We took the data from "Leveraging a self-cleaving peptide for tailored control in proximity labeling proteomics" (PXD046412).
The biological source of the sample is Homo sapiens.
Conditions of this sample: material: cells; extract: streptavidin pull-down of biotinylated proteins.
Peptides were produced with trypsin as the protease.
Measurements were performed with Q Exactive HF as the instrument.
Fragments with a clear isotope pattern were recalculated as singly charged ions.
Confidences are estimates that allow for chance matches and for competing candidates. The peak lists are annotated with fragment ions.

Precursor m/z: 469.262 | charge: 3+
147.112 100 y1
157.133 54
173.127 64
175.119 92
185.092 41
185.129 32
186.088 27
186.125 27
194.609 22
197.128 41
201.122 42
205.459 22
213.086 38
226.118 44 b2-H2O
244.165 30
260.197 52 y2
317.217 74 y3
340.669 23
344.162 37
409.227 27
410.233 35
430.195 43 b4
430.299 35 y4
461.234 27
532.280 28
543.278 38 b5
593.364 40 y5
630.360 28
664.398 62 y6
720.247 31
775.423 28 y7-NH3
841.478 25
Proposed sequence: DKGEIAQAYIGLK
Est. probability: 99%
Elemental formula: C63H104N16O20 | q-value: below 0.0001 | Protein's organism: Homo sapiens | Order not fixed by the main ion series: D1-E4, A6-Q7